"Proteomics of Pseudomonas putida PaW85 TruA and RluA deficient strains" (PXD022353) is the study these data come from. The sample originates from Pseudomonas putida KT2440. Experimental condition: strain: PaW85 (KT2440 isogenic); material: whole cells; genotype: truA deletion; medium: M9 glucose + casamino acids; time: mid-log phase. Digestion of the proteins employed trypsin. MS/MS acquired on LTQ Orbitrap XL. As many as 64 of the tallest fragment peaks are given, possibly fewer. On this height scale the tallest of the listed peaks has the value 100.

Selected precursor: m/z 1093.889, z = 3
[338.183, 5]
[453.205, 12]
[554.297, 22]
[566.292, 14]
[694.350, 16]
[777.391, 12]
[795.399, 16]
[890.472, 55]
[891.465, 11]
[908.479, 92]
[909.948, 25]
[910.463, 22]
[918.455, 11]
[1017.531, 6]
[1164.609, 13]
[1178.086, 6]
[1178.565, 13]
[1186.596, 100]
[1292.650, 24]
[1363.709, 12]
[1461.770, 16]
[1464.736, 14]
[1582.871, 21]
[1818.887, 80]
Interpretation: SLHDLQTLPGVTAQPDAATAQFVFNHTMLR, 0.90
Modified residues: none
Formula: C145H227N41O44S
Explained intensity: 87%
Cleavages seen: 13 of 29
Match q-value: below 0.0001
Neutral mass: 3278.645 Da
Marked peaks:
- 338.183: b3
- 453.205: b4
- 566.292: b5
- 694.350: b6
- 777.391: b7-H2O
- 795.399: b7
- 890.472: b8-H2O
- 891.465: b8-NH3
- 908.479: b8
- 909.948: y16++
- 918.455: y7
- 1017.531: y8
- 1164.609: y9
- 1178.086: y22-NH3++
- 1186.596: y22++
- 1292.650: y10
- 1363.709: y11
- 1461.770: b14
- 1464.736: y12
- 1818.887: y16